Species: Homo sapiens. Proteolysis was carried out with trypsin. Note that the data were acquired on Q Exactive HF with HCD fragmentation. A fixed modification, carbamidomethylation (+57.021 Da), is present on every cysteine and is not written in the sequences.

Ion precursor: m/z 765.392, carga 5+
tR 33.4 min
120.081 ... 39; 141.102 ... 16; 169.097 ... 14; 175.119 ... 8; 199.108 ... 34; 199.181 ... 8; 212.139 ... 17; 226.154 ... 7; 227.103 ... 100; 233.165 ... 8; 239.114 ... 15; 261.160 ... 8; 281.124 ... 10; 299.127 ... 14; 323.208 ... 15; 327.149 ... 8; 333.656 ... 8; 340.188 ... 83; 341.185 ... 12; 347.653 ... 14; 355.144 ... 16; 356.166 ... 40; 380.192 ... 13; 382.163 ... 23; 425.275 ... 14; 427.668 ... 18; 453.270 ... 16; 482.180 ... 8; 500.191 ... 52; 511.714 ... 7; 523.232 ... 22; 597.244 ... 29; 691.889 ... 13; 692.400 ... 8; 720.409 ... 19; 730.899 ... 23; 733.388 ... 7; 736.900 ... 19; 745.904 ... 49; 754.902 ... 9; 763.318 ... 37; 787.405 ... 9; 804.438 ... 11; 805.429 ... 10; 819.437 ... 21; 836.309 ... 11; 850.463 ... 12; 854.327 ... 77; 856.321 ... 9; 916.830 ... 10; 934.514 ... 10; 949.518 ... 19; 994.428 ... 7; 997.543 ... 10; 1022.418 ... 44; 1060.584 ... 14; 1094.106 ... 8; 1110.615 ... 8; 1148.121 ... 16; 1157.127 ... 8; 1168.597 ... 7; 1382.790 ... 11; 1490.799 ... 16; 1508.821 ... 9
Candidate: not identified
Observed mass: 3821.924 Da